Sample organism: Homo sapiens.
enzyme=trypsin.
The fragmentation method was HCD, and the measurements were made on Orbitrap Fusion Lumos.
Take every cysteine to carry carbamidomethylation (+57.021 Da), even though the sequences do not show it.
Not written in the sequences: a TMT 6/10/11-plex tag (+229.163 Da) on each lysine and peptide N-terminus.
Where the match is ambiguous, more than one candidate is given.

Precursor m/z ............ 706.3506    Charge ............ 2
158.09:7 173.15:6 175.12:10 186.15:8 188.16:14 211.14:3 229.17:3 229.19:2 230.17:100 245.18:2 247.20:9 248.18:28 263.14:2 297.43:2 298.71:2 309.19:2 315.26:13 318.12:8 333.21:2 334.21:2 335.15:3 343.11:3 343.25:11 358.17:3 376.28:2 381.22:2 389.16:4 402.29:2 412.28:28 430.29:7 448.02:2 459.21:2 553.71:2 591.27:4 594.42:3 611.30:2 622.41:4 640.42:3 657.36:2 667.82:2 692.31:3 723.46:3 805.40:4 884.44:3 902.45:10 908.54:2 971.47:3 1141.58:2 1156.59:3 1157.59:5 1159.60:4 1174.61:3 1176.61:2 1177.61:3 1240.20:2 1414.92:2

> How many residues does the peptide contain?
10 residues in total.

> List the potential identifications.
LS(+79.97)PLTGQACR
Reliability: firm, 99%

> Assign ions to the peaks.
m/z 230.17: whole tag
m/z 412.28: b2-H3PO4
m/z 315.26: a1
m/z 343.25: b1
m/z 902.45: y8
m/z 175.12: y1
m/z 318.12: y2-NH3
m/z 158.09: y1-NH3
m/z 389.16: y3-NH3
m/z 622.41: b4-H3PO4
m/z 805.40: y7
m/z 591.27: y5
m/z 335.15: y2
m/z 692.31: y6
m/z 884.44: y8-H2O
m/z 358.17: internal-TGQA
m/z 971.47: y9-H3PO4
m/z 723.46: b5-H3PO4
m/z 657.36: parent-H3PO4(2+)
m/z 908.54: b7-H3PO4